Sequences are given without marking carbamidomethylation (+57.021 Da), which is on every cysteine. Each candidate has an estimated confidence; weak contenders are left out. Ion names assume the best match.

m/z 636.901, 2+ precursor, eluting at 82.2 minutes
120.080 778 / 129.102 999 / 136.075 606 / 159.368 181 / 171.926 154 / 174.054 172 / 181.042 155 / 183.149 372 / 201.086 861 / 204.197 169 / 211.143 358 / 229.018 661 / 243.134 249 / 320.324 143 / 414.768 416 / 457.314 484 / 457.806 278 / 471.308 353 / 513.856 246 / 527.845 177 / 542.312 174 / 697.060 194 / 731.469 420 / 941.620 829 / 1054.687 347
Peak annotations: 542.312 y5; 731.469 b6; 414.768 b7^2+ +P; 941.620 b8 +L; 471.308 b8^2+; 1054.687 b9 +I; 527.845 b9^2+; 201.086 y2-18; 183.149 int(PL-28); 211.143 int(PL); 120.080 Imm-F
Proposed peptide: KIKTLFPLIEA (0.90)
Chemical formula: C62H105N13O15
Theoretical neutral mass: 1271.7853 Da
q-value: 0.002
Protein: X-ray repair cross-complementing protein 5 (XRCC5, P13010)
Protein positions: 532-542
Taxon: Homo sapiens
Observed mass: 1271.787 Da

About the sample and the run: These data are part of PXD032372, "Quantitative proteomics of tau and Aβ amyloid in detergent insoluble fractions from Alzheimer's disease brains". The sample was prepared from Homo sapiens. Recorded for this sample: material: frontal cortex; clinical group: Alzheimer's disease. Protease for the digest: Lys-N. Recorded with HCD fragmentation (instrument: Orbitrap Eclipse).